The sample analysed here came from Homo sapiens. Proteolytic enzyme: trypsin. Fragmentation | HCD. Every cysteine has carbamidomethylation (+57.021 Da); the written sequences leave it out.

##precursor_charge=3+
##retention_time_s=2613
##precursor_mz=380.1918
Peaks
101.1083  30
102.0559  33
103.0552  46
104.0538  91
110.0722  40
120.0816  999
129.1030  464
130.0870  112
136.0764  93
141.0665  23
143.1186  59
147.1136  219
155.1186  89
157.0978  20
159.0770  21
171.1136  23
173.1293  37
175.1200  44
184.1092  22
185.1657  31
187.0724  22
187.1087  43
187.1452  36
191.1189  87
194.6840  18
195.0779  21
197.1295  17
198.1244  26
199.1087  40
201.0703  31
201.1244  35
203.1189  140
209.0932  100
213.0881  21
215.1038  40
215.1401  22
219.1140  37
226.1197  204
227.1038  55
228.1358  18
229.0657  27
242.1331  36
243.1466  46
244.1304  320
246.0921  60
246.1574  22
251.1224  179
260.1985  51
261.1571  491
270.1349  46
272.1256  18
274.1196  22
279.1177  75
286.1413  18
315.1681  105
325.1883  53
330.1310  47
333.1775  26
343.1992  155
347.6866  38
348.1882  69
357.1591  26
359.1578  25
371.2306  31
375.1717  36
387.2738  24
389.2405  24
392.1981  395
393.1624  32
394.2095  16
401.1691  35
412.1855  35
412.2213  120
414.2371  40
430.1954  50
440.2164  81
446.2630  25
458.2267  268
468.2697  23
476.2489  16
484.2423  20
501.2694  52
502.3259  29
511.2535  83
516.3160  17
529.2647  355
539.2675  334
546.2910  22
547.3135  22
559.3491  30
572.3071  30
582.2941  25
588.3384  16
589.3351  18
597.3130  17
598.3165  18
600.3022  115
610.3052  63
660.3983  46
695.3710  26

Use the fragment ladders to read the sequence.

From precursor m/z 380.1918 and charge 3+, the neutral mass comes to 1137.554 Da.

y ions read from the C-terminal end; the starting point is water plus a proton (19.018):
y1 147.1136: +128.0958 = K
y2 261.1571: +114.0435 = N
y3 392.1981: +131.0410 = M
y4 539.2675: +147.0694 = F
y5 610.3052: +71.0377 = A
The whole peptide (MH+) lies 528.26 above the last y ion, matching a gap (residues unknown)

We read the b series from the N-terminus, starting from a proton (1.007):
b2 244.1304: +243.1231 = tentatively D + K, or R + S, order unknown
b3 343.1992: +99.0688 = V
b4 458.2267: +115.0275 = D
b5 529.2647: +71.0380 = A
b6 600.3022: +71.0375 = A

Together the steps give <gap 243.1231>VDAAFMNK, with each open stretch written as its mass.

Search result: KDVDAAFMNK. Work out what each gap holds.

- KD: calculated 243.122, observed 243.1231
Calculated mass 1137.549 Da; observed 1137.554 Da.

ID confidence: 99%
Identified fragments: a1 101.1083, imm M 104.0538, imm F 120.0816, y1-H2O 129.1030, y1-NH3 130.0870, y1 147.1136, DA-CO internal 159.0770, DA internal 187.0724, DV-CO internal 187.1087, AF-CO internal 191.1189, DV internal 215.1038, AF internal 219.1140, b2-H2O 226.1197, b2-NH3 227.1038, y2-H2O 243.1466, b2 244.1304, MN internal 246.0921, FM-CO internal 251.1224, y2 261.1571, y4^2 270.1349, FM internal 279.1177, VDA internal 286.1413, b3-H2O 325.1883, DVD internal 330.1310, b3 343.1992, y3-NH3 375.1717, y3 392.1981, FMN internal 393.1624, DVDA internal 401.1691, b4-H2O 440.2164, b4 458.2267, a5 501.2694, b5-H2O 511.2535, b5 529.2647, y4 539.2675, a6 572.3071, b6-H2O 582.2941, b6 600.3022, y5 610.3052